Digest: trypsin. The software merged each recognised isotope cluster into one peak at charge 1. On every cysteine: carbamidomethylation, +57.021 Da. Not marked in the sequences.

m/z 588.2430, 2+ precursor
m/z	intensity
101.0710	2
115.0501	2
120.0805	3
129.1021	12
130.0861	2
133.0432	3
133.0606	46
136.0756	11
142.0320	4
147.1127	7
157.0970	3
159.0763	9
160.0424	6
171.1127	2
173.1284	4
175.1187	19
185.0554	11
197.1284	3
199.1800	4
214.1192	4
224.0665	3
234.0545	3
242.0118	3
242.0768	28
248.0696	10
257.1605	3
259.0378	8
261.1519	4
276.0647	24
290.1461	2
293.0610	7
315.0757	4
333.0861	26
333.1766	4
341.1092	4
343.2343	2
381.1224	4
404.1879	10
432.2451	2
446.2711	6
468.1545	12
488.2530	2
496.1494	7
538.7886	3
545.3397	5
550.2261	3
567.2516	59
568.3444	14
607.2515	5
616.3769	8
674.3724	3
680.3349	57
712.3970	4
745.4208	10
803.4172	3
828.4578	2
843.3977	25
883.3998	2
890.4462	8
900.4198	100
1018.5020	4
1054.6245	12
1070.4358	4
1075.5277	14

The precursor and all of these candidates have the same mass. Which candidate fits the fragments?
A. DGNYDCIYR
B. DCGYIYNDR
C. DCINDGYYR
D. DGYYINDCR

B: DCGYIYNDR. Number of matched b and y ions: 1 for A, 10 for B, 3 for C and 1 for D.

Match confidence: 0.99
Fragment assignments:
- 900.4198: y7
- 567.2516: y4
- 680.3349: y5
- 333.0861: b3
- 843.3977: y6
- 276.0647: b2
- 175.1187: y1
- 468.1545: a4
- 136.0756: imm(Y)
- 248.0696: a2
- 404.1879: y3
- 496.1494: b4
- 381.1224: CGY internal
- 315.0757: b3-H2O
- 133.0432: imm(C(cam))
- 550.2261: y4-NH3
- 290.1461: y2
- 883.3998: y7-NH3